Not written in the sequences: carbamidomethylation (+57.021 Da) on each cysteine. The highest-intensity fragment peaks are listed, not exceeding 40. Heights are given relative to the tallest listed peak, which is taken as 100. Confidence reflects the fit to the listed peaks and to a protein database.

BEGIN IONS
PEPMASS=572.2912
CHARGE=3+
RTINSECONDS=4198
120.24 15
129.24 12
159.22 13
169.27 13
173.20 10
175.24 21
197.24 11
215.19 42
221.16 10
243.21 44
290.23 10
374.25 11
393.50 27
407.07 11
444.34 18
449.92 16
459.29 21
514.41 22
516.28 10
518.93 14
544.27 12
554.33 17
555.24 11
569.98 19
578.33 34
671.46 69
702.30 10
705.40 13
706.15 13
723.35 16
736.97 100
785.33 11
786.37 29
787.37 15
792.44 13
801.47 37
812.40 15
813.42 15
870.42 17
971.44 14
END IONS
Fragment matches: 736.97 y11(2+), 671.46 y10(2+), 243.21 b2, 215.19 a2, 801.47 y12(2+), 578.33 y9(2+), 393.50 y6(2+), 514.41 y8(2+) or b8(2+), 175.24 y1, 444.34 y3, 449.92 y7(2+), 159.22 imm(W), 374.25 b3, 785.33 y6
Suggested sequence: LEMWQELPEDIRR (confident)
Mods: none | Theoretical neutral mass: 1713.8508 Da | Precursor error: +0.5 ppm | Explained intensity: 56% | Bonds covered: 8 of 12 | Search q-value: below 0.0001

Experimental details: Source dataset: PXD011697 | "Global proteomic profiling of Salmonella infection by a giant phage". Species of origin: Salmonella phage SPN3US. Digestion was done with trypsin. The instrument used was Orbitrap Fusion Lumos. The fragment scans are low resolution (about ±0.5 m/z).